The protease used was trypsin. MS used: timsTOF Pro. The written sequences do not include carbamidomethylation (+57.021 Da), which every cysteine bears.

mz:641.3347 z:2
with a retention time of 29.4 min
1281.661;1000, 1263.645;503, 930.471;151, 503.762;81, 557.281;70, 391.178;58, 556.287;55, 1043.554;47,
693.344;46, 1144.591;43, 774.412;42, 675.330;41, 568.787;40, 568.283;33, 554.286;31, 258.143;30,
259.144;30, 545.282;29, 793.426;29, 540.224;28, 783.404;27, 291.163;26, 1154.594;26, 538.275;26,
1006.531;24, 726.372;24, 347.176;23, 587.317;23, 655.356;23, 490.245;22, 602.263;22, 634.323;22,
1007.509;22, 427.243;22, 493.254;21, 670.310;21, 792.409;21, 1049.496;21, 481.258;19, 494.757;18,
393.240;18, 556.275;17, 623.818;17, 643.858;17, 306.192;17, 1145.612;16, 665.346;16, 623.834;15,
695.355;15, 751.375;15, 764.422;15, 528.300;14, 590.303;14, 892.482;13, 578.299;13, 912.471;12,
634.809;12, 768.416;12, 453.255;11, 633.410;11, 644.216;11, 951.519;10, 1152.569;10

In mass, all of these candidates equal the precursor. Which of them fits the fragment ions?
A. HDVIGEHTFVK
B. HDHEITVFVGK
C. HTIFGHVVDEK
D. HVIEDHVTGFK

Answer: C
The number of matched b and y ions is 2 for A, 2 for B, 13 for C and 2 for D.

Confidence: near certain
Fragment assignments:
precursor	1281.661
y8	930.471
b9^2	503.762
y3	391.178
b5	556.287
y9	1043.554
b6	693.344
y10	1144.591
b7-H2O	774.412
b6-H2O	675.330
b10^2 iso1	568.787
b10^2	568.283
y2-H2O	258.143
y7	783.404
b5-H2O	538.275
y6	726.372
b6^2	347.176
y4	490.245
b7	792.409
b4-H2O	481.258
b9-H2O^2	494.757
a6	665.346
a7	764.422
y8-H2O	912.471